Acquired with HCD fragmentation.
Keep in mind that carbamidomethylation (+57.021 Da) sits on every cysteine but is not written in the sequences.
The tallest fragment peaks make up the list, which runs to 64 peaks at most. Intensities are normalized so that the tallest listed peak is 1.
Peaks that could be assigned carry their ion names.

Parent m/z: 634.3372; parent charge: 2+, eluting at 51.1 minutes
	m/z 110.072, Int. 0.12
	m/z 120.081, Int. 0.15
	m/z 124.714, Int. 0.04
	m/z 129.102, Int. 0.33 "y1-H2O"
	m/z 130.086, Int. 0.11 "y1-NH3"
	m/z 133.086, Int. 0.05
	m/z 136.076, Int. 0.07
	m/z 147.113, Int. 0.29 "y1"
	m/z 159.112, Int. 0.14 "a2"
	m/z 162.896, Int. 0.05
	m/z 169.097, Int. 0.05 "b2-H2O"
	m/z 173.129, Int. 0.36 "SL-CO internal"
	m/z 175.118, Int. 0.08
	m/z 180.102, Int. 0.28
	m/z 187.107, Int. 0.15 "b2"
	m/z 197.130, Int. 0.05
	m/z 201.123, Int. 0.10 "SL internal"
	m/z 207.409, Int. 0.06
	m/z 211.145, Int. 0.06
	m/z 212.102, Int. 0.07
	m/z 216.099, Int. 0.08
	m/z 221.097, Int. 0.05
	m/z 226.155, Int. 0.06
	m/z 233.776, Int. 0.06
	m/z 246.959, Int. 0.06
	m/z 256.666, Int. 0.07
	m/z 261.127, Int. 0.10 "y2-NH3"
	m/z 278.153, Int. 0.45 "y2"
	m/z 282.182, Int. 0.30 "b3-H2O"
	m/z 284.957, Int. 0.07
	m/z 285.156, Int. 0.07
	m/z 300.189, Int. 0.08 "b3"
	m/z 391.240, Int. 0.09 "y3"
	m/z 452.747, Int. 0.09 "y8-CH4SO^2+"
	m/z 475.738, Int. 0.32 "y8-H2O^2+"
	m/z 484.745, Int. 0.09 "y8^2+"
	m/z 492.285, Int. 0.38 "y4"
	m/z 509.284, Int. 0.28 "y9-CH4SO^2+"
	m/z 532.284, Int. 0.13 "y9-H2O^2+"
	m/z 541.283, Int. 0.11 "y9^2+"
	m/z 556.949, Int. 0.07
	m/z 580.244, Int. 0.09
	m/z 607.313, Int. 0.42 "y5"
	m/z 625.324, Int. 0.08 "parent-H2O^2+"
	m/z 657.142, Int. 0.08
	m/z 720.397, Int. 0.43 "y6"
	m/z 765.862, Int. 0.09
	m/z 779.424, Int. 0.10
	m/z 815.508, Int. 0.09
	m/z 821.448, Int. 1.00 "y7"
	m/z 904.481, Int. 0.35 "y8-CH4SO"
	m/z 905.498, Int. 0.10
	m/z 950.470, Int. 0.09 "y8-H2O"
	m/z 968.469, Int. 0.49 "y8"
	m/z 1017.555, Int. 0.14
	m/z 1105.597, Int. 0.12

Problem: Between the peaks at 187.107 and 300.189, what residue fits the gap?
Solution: The observed gap, 113.082, agrees with the residue mass of leucine or isoleucine (L/I), 113.084.

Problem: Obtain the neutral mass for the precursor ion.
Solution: The expression (m/z − 1.00728) × 2 evaluates to 1266.660 Da.

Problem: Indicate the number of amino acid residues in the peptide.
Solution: Number of residues: 11.

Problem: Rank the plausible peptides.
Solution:
1. VSLM[Oxidation]TLDTIMK (0.99)

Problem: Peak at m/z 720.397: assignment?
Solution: mz=720.397; ion=y6; description=the last 6 residues (LDTIMK), charge 1+

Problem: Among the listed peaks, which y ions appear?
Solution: y1, y2, y3, y4, y5, y6, y7, y8 and y9.

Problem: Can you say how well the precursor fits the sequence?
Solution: The m/z calculates to 634.3354, so the error is +2.8 ppm.